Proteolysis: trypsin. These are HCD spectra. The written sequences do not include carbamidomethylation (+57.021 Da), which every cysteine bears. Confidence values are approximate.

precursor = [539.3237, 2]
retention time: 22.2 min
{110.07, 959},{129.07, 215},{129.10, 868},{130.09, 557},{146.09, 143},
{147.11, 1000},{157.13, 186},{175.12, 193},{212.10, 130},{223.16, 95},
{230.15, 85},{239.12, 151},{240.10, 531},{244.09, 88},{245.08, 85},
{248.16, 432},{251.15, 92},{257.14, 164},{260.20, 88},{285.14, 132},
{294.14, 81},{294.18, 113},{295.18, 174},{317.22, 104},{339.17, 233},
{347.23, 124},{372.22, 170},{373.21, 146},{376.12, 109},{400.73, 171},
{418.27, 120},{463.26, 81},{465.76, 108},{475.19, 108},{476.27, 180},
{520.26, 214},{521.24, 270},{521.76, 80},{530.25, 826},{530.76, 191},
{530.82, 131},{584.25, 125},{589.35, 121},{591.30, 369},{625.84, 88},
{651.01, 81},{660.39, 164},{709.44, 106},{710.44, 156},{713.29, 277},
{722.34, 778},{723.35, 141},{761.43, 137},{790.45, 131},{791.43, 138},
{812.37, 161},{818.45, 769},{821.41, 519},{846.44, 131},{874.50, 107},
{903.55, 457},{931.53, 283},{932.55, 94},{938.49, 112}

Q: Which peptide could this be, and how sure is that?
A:
* RAVYVATGLK (confidence 99%)

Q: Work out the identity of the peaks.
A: [(147.11, "y1"), (129.10, "y1-H2O"), (818.45, "b8"), (130.09, "y1-NH3"), (903.55, "y9-H2O"), (931.53, "b9"), (400.73, "b8-H2O²⁺"), (372.22, "b7-H2O²⁺"), (660.39, "b6"), (761.43, "b7"), (589.35, "b5"), (418.27, "y4"), (317.22, "y3"), (260.20, "y2")]

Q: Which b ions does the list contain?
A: b5, b6, b7, b8 and b9.